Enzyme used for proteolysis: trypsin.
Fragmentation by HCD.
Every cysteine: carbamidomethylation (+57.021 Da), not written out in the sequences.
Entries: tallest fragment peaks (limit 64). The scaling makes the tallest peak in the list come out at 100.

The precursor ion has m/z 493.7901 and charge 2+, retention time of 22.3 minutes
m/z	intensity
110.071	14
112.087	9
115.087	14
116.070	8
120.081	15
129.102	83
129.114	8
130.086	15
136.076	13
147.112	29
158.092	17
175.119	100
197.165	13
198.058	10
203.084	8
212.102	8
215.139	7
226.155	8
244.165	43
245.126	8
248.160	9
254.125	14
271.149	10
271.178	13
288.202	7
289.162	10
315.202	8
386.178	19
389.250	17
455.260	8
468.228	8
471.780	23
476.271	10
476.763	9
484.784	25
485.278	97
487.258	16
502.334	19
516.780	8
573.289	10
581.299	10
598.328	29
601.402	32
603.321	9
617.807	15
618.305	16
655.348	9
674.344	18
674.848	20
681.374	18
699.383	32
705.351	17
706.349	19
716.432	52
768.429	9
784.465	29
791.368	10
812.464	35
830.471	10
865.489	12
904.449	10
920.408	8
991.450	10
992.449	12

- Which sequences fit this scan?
  - NRDVITLR	confident, 99%

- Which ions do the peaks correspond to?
  y1 at 175.119, prec-NH3(2+) at 485.278, y6 at 716.432, b7 at 812.464, y5 at 601.402, b6 at 699.383, a7 at 784.465, b5 at 598.328, prec-H2O(2+) at 484.784, y4 at 502.334, b3 at 386.178, b6-H2O at 681.374, y3 at 389.250, y1-NH3 at 158.092, b2-NH3 at 254.125, y2-NH3 at 271.178, b2 at 271.149, b5-NH3 at 581.299, R-NH3 immonium at 112.087, R immonium at 129.114, IT internal at 215.139, y2 at 288.202

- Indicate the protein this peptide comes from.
  START domain-containing protein 10 (STARD10, Q9Y365, Homo sapiens), residues 127 to 134; it is shared, with other genes numbering 1.

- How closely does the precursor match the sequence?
  The theoretical value, m/z 493.7907, yields a relative error of -1.2 ppm.

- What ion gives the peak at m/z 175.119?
  At m/z 175.119 the ion is y1, which denotes the last residue (R), charge 1+.

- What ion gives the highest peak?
  What appears at m/z 175.119 is y1, namely the last residue (R), charge 1+.